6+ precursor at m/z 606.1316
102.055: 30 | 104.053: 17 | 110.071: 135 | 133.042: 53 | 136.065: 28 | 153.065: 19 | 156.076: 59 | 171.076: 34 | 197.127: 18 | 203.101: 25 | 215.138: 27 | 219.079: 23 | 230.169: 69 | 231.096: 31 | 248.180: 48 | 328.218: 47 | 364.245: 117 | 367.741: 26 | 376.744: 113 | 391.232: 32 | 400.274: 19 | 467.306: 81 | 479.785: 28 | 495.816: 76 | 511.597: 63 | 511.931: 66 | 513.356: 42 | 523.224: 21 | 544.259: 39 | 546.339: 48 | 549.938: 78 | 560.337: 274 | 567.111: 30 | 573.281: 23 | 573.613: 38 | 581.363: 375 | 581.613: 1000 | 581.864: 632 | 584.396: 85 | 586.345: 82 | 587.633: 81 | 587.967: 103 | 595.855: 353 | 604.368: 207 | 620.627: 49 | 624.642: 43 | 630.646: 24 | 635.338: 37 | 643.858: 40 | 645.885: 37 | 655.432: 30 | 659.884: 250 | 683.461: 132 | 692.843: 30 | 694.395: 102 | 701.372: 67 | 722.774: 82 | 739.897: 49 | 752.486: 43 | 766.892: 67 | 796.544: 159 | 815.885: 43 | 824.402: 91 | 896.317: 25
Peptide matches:
* [TMT6plex]-LGLAVIHGEAQC[Carbamidomethyl]TELDM[Oxidation]DDGRHS[Phospho]PPMVK[TMT6plex] as its M+1 isotope: likely, 70%
* [TMT6plex]-LGLAVIHGEAQC[Carbamidomethyl]T[Phospho]ELDMDDGRHSPPM[Oxidation]VK[TMT6plex] as its M+1 isotope: long shot, 10%
Interpreted peaks for the first candidate: [(102.055, "imm(E)"), (104.053, "imm(M)"), (110.071, "imm(H)"), (133.042, "imm(C(cam))"), (230.169, "cleaved tag"), (400.274, "b2"), (467.306, "b7^2"), (495.816, "b8^2"), (513.356, "b3"), (544.259, "y7-NH3^2"), (560.337, "b9^2"), (584.396, "b4"), (595.855, "b10^2"), (659.884, "b11^2"), (683.461, "b5"), (739.897, "b12^2"), (796.544, "b6")]

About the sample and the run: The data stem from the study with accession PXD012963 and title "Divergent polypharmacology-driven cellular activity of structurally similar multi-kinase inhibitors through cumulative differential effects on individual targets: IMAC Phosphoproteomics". Sample source (organism): Homo sapiens. Conditions of this sample: strain: NCI-H1155; material: cells; health: lung cancer cell line; dose: 1 µM; time: 3 h; extract: IMAC phosphopeptide enrichment; tmt channels: DMSO vehicle, foretinib, cabozantinib (duplicates each). Proteolytic enzyme: trypsin. Acquired on Q Exactive.